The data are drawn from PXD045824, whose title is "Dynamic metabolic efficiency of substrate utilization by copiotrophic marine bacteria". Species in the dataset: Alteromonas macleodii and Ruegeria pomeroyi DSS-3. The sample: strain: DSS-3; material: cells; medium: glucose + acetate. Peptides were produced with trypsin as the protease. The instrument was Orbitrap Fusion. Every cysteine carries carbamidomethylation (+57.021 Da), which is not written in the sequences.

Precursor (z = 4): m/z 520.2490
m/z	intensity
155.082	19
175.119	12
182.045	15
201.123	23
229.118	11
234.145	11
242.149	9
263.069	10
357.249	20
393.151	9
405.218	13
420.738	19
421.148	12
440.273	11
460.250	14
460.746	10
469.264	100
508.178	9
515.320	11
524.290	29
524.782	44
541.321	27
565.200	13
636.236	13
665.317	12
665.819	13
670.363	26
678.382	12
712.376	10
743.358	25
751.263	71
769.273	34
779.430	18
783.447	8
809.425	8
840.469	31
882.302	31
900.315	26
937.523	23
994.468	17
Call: EGDHSGADMLQPGLETHRK
Conf.: probable
Modifications: none
Explained intensity: 67%
Cleavages seen: 8 of 18
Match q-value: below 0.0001
Protein: Dihydrodipicolinate synthase family protein (SPO1701, Q5LSR5)
Protein positions: 231-249
Precursor neutral mass: 2076.967 Da
Residues whose order the peaks leave open: E1-D8, L10-Q11, H17-K19
Ion assignments:
| m/z | ion |
|---|---|
| 155.08 | PG internal |
| 242.15 | LQ internal |
| 420.74 | y7^2+ |
| 421.15 | b4-18 |
| 440.27 | y3 |
| 469.26 | y8^2+ |
| 508.18 | b5-18 |
| 524.29 | y4-17 |
| 524.78 | y9-17^2+ |
| 541.32 | y4 |
| 565.20 | b6-18 |
| 636.24 | b7-18 |
| 670.36 | y5 |
| 751.26 | b8-18 |
| 769.27 | b8 |
| 783.45 | y6 |
| 840.47 | y7 |
| 882.30 | b9-18 |
| 900.32 | b9 |
| 937.52 | y8 |